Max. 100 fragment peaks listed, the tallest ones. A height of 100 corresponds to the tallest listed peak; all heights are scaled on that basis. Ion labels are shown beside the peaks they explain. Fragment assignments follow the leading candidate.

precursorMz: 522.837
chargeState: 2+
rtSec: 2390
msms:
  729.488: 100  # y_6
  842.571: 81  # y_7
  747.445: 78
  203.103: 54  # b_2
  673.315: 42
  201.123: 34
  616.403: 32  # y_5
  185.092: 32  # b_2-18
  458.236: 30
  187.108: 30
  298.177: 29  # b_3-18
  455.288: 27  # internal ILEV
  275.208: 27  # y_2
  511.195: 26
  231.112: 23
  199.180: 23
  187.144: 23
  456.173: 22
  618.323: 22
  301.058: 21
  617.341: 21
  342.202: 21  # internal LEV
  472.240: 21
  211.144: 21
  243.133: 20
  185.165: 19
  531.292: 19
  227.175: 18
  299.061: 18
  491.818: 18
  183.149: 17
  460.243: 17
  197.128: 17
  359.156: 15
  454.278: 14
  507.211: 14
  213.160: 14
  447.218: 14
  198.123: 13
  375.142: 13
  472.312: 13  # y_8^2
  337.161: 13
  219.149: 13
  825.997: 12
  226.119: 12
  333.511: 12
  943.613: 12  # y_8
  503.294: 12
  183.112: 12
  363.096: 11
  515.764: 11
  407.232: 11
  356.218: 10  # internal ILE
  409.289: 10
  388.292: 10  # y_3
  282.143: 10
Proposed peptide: TTILEVLKK - 0.99
Calculated mass: 1043.6590 Da | Backbone bonds with an ion: 6 of 8 | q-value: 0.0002 | Protein match: Helix-turn-helix type 11 domain-containing protein (CT1067, Q8KDI3) | Measured neutral mass: 1043.659 Da | Order not shown by the fragments: E5-V6

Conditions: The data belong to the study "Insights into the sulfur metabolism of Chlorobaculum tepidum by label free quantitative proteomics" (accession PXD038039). Sampled organism(s): Chlorobaculum tepidum TLS. The sample: material: extracellular sulfur globules; time: 20 hours post incubation. Digestion of the proteins employed trypsin. MS/MS fragmentation: HCD.